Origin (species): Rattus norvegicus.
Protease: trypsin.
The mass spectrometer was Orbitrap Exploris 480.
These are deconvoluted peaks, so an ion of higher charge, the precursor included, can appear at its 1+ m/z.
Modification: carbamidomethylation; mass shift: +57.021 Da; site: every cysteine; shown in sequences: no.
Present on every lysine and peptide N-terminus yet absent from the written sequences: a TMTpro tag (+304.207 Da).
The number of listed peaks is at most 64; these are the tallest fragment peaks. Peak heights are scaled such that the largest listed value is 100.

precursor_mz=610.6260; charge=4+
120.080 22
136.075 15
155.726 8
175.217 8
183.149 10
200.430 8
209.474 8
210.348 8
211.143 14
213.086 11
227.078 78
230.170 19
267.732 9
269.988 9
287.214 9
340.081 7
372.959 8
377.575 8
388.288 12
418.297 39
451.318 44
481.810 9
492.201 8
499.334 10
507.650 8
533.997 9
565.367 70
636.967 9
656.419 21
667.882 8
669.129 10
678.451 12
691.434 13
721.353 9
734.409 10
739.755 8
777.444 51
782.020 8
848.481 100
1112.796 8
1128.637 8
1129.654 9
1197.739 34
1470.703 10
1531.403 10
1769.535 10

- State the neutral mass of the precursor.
  Mass (neutral) 2438.475 Da, computed as (m/z − 1.00728) × 4.

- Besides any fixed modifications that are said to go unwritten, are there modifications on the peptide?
  No, nothing to report.

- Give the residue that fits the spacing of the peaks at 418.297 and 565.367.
  A gap of 147.070 fits phenylalanine (F), residue mass 147.068.

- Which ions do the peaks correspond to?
  120.080 -> F immonium; 183.149 -> PL-28 internal; 211.143 -> PL internal; 213.086 -> PD internal; 418.297 -> b(1); 451.318 -> y(1); 499.334 -> y(3)^2+; 565.367 -> b(2); 691.434 -> y(7)^2+; 777.444 -> b(4); 848.481 -> b(5); 1129.654 -> b(8); 1197.739 -> y(5)

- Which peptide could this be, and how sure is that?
  - LFPDAPLALEANKK (prob. 99%)

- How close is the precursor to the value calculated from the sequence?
  Computed m/z 610.6252, giving +1.2 ppm error.

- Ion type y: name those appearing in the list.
  y1, y3, y5 and y7.

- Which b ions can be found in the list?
  b1, b2, b4, b5 and b8.